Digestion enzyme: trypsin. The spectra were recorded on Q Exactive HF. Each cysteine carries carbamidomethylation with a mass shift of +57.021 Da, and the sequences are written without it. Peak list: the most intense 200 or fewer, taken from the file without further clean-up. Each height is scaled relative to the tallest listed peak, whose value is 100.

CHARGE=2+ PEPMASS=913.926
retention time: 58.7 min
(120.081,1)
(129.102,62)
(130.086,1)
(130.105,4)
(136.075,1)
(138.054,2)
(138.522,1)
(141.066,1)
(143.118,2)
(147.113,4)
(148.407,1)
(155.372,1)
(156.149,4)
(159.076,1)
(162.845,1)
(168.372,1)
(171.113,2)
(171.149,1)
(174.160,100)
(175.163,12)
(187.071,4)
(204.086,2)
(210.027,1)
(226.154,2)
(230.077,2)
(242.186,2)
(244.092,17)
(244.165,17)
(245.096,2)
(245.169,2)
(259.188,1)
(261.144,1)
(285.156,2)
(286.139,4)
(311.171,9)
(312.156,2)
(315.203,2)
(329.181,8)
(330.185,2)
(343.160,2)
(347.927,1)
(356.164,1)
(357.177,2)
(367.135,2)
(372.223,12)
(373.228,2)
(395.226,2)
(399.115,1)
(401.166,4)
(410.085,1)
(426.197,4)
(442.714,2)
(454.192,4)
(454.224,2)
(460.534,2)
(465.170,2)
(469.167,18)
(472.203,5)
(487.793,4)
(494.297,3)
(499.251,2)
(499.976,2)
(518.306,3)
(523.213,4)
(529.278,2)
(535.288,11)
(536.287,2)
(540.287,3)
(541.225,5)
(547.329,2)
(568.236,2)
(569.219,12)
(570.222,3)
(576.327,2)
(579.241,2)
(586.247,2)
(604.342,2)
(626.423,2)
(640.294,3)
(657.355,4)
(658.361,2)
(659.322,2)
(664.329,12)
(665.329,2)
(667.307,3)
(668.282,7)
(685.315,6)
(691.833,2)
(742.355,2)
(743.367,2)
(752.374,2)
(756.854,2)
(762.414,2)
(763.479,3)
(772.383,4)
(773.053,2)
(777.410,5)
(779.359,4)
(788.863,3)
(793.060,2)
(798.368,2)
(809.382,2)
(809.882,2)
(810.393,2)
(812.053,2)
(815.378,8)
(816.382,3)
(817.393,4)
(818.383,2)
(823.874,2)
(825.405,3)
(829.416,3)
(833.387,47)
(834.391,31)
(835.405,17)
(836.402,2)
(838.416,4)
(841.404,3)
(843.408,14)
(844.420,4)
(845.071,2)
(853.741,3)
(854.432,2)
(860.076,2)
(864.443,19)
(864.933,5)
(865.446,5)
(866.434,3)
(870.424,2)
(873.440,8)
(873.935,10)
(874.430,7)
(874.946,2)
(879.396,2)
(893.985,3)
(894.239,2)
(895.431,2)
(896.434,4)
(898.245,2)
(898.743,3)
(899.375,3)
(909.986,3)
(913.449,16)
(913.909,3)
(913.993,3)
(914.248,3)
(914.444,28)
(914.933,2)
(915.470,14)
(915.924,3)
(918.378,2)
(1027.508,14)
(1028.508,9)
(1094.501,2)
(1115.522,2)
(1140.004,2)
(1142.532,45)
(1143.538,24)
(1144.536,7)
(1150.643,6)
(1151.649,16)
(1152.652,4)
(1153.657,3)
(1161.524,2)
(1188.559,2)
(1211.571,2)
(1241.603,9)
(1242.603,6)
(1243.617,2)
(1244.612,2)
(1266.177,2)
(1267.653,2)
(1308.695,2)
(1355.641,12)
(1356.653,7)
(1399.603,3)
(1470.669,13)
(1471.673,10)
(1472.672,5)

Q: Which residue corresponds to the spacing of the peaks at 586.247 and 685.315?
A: Difference 99.068, in line with valine (V) (residue mass 99.068).

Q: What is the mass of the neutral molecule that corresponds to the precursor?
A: 1825.837 Da, where the mass equals 2 times (m/z − 1.00728).

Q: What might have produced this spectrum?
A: ADGLDNVDYSIEYGAPK, 0.99

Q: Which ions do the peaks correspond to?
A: 147.113 y1, 244.165 y2, 315.203 y3, 372.223 y4, 535.288 y5, 664.329 y6, 777.410 y7, 864.443 y8, 1027.508 y9, 1142.532 y10, 1241.603 y11, 1355.641 y12, 1470.669 y13, 187.071 b2, 244.092 b3, 357.177 b4, 472.203 b5, 586.247 b6, 685.315 b7, 129.102 y1-H2O, 130.086 y1-NH3, 226.154 y2-H2O, 454.192 b5-H2O, 568.236 b6-H2O, 569.219 b6-NH3, 667.307 b7-H2O, 668.282 b7-NH3, 159.076 a2, 329.181 a4, 286.139 internal DGL, 343.160 internal LDN, 401.166 internal DGLD, 136.075 imm Y, 130.105 y1-H2O isotope, 245.096 b3 isotope, 245.169 y2 isotope, 330.185 a4 isotope, 373.228 y4 isotope, 536.287 y5 isotope, 570.222 b6-NH3 isotope, 665.329 y6 isotope, 865.446 y8 isotope, 1028.508 y9 isotope, 1143.538 y10 isotope, 1144.536 y10 2nd isotope, 1242.603 y11 isotope, 1356.653 y12 isotope, 1471.673 y13 isotope, 1472.672 y13 2nd isotope

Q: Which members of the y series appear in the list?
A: y1, y2, y3, y4, y5, y6, y7, y8, y9, y10, y11, y12 and y13.

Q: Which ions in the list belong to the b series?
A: b2, b3, b4, b5, b6 and b7.

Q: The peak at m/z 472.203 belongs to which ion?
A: Ion: b5. m/z: 472.203. Corresponds to the first 5 residues (ADGLD), charge 1+.